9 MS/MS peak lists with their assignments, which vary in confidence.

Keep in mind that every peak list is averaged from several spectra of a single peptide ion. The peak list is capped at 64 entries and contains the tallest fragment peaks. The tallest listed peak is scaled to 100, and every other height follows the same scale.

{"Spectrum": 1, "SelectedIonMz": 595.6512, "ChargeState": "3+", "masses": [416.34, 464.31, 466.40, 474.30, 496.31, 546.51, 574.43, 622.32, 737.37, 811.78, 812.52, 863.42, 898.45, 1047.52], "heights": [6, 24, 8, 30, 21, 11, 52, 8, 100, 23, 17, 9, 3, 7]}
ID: [+144.1021]-GYVASN[+0.9840]SK[+144.1021]DDPAK[+144.1021], probability 90%
Cleavages seen: 5 of 12
Annotated peaks: 464.31 b3; 474.30 y11^3+; 574.43 y4; 622.32 b5; 737.37 b6

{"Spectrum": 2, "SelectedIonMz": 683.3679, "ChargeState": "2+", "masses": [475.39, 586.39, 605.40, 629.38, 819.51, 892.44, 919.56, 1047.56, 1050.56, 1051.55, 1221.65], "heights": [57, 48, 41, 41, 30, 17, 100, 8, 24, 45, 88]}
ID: [+144.1021]-GNMTVDEALK[+144.1021], probability 90%
Cleavages seen: 3 of 9
Annotated peaks: 475.39 y3; 586.39 y4-H2O; 629.38 b5-H2O; 919.56 y7; 1047.56 a9; 1050.56 y8

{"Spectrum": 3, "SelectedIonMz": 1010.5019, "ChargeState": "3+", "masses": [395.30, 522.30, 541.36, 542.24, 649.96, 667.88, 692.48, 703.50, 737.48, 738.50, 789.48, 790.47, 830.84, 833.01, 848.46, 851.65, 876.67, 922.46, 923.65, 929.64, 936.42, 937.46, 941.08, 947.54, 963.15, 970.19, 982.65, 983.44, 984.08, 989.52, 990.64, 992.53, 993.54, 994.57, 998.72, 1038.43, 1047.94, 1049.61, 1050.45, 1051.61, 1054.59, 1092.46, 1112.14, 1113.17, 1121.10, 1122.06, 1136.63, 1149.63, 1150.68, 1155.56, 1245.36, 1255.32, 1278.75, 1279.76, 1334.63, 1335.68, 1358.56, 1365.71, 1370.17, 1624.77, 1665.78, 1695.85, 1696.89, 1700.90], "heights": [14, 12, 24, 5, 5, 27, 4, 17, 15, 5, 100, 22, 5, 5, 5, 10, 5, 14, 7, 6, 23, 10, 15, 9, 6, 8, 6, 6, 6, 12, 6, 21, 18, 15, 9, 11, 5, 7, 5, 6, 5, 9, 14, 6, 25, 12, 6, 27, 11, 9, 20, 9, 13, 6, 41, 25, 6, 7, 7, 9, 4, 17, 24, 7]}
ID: [+144.1021]-GNPQPVNAAGVESGSDAPTSLM[+15.9949]PGLC[+57.0215]AK[+144.1021], probability 99%
Cleavages seen: 15 of 27
Annotated peaks: 395.30 y6^2+ or b3-H2O; 522.30 y3; 541.36 b4; 542.24 b4 M+1; 667.88 y11^2+; 692.48 y5; 737.48 b6; 738.50 b6 M+1; 789.48 y6; 790.47 y6 M+1; 833.01 y15^2+; 848.46 b17^2+; 876.67 y16^2+; 922.46 b8; 923.65 b8 M+1; 936.42 y7; 937.46 y7 M+1; 941.08 y17^2+; 947.54 b19^2+; 1038.43 b21-H2O^2+; 1049.61 y8; 1054.59 y20^2+; 1112.14 b22-H2O^2+; 1121.10 b22^2+; 1136.63 y9; 1149.63 b11; 1150.68 b11 M+1; 1245.36 y24^2+; 1278.75 b12; 1279.76 b12 M+1; 1334.63 y11 or b26^2+; 1365.71 b13; 1370.17 b27^2+; 1624.77 b16; 1695.85 b17

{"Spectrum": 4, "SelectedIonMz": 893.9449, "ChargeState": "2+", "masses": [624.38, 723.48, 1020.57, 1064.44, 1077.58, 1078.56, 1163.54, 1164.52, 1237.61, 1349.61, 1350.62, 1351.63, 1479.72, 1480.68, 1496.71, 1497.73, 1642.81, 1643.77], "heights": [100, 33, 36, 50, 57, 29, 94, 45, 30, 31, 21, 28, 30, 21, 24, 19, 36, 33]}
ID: [+144.1021]-YGANC[+57.0215]GPEAVWFK[+144.1021], probability 99%
Cleavages seen: 9 of 12
Annotated peaks: 624.38 y3; 723.48 y4; 1020.57 y7; 1064.44 b9; 1077.58 y8; 1078.56 y8 M+1; 1163.54 b10; 1164.52 b10 M+1; 1237.61 y9; 1349.61 b11; 1350.62 b11 M+1; 1351.63 y10; 1479.72 y12; 1480.68 y12 M+1; 1496.71 b12; 1497.73 b12 M+1

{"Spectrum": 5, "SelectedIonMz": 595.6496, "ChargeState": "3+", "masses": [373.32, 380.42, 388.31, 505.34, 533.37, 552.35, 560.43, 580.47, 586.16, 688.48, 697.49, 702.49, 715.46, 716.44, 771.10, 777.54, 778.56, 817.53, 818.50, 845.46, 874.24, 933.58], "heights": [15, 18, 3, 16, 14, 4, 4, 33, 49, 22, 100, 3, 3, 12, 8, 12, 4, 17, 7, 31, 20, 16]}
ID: [+144.1021]-MPTLEEYGTNLTK[+144.1021], probability 90%
Cleavages seen: 7 of 12
Annotated peaks: 373.32 b2; 380.42 y6-H2O^2+; 505.34 y3; 533.37 b8^2+; 688.48 a5 or b11-H2O^2+; 697.49 b11^2+; 702.49 y5-H2O; 716.44 b5; 777.54 y6; 778.56 y6 M+1; 817.53 a6; 845.46 b6

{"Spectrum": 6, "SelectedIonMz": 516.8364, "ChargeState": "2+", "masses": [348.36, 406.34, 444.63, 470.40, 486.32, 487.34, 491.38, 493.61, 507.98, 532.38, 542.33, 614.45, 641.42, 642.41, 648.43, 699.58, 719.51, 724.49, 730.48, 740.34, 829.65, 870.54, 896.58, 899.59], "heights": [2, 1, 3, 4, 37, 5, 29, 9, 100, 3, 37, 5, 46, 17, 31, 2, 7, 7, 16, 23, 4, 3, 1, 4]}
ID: [+144.1021]-IGAVGVTK[+144.1021], probability 75%
Annotated peaks: 491.38 y3; 507.98 precursor-H2O^2+; 542.33 b5; 641.42 b6; 642.41 b6 M+1; 724.49 b7-H2O

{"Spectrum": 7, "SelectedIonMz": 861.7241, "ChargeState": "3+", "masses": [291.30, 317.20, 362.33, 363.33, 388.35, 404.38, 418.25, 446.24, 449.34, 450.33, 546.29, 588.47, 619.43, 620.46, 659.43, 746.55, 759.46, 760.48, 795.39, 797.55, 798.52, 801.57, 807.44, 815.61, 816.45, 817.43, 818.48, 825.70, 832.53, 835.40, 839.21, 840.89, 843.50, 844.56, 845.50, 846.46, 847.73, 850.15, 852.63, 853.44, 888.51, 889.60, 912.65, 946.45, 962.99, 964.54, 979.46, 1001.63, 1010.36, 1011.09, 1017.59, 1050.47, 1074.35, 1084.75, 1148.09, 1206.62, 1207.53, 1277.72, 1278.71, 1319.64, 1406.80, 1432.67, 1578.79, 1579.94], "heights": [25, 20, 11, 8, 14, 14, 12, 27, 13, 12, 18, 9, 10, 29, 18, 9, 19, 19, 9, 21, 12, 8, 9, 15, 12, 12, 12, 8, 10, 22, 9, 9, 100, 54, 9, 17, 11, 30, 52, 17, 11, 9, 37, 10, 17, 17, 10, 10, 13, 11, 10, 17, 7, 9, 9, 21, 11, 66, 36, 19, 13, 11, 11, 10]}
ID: [+144.1021]-MVYDYYASGAEDQWTLQENR, probability 90%
Cleavages seen: 8 of 19
Annotated peaks: 418.25 y3; 546.29 y4; 659.43 y5; 746.55 b12-H2O^2+; 912.65 b14^2+; 946.45 y7; 962.99 b15^2+; 979.46 b6; 1050.47 b7; 1148.09 b18^2+

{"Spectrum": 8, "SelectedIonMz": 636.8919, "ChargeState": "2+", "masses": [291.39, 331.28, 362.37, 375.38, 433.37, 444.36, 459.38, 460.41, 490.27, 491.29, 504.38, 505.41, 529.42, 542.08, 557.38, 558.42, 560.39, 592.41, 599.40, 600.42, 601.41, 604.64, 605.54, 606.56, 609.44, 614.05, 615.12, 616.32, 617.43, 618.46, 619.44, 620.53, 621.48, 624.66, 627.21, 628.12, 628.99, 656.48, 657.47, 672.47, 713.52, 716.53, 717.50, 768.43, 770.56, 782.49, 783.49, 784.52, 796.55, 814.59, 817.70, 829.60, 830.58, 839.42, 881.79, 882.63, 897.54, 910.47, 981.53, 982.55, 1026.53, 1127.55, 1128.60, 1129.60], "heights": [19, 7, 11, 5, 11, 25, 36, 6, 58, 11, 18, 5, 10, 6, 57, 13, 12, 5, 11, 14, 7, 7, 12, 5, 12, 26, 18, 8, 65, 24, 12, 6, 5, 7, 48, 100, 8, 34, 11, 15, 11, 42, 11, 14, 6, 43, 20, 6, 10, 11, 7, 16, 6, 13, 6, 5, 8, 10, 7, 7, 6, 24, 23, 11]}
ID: [+144.1021]-GELLVGTPAK[+144.1021], probability 99%
Cleavages seen: 8 of 9
Annotated peaks: 291.39 y1; 331.28 b2; 362.37 y2; 444.36 b3; 459.38 y3; 460.41 y3 M+1; 529.42 a4; 557.38 b4; 558.42 b4 M+1; 560.39 y4; 599.40 y5-H2O; 600.42 y5-NH3; 601.41 y5-NH3 M+1; 617.43 y5; 618.46 y5 M+1; 628.12 precursor-H2O^2+; 656.48 b5; 657.47 b5 M+1; 713.52 b6; 716.53 y6; 717.50 y6 M+1; 796.55 b7-H2O; 814.59 b7; 829.60 y7; 830.58 y7 M+1

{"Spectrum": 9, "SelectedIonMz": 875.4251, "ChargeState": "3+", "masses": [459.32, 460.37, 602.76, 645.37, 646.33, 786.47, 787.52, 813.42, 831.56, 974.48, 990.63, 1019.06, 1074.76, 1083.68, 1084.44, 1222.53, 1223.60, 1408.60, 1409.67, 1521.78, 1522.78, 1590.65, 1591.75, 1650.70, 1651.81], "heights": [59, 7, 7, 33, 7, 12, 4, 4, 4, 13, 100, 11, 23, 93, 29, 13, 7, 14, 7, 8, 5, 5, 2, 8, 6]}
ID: [+144.1021]-M[+15.9949]GINPIMM[+15.9949]SAGELESGNAGEPAK[+144.1021], probability 40%; [+144.1021]-M[+15.9949]GINPIM[+15.9949]MSAGELESGNAGEPAK[+144.1021], probability 35%; [+144.1021]-MGINPIM[+15.9949]M[+15.9949]SAGELESGNAGEPAK[+144.1021], probability 15%
Same sequence; the site is what is uncertain.
Annotated peaks, assuming the first: 459.32 y3; 460.37 y3 M+1; 645.37 y5; 646.33 y5 M+1; 786.47 b6; 787.52 b6 M+1; 813.42 y7-NH3; 974.48 y9; 990.63 b18^2+; 1019.06 b19^2+; 1074.76 b20-H2O^2+; 1083.68 b20^2+; 1222.53 b10; 1223.60 b10 M+1; 1408.60 b12; 1409.67 b12 M+1; 1521.78 b13; 1522.78 b13 M+1; 1650.70 b14; 1651.81 b14 M+1

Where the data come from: This one is from Arabidopsis thaliana. Acquired with CID fragmentation. Fragment m/z values are accurate only to about 0.5.